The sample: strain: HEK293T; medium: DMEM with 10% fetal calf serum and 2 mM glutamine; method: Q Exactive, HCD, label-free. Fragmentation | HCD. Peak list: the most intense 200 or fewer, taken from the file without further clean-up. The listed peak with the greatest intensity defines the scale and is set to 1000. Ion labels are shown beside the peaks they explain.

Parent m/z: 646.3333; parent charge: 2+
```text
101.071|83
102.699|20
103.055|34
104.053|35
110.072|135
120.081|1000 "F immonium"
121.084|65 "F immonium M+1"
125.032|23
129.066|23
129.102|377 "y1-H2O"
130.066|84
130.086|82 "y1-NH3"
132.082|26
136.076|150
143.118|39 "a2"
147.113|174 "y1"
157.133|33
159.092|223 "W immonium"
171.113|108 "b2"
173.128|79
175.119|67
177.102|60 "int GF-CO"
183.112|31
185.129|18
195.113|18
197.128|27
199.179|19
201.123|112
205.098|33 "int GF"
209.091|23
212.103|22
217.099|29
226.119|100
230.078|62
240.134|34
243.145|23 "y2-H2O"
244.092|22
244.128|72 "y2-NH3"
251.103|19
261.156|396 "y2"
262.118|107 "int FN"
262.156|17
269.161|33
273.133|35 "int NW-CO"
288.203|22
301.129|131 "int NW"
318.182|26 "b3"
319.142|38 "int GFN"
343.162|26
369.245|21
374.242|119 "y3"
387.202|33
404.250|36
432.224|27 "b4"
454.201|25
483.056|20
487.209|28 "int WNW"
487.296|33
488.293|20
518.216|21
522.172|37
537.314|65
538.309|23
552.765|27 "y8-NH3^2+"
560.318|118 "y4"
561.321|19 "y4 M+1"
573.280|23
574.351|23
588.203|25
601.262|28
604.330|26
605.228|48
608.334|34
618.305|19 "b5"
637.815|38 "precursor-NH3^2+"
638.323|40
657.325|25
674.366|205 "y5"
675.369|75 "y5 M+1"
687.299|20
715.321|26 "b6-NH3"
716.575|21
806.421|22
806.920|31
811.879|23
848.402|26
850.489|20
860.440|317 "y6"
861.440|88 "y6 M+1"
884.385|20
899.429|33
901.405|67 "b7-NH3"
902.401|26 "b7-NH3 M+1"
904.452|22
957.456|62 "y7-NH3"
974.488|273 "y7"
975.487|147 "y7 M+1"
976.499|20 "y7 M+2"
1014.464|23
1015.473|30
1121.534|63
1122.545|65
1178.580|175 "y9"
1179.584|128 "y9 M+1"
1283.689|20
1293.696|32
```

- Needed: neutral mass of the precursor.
  In daltons, 1290.652, from (m/z − 1.00728) × 2.

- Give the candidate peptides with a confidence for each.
  LGFNWNWINK
Confidence in the match: 0.99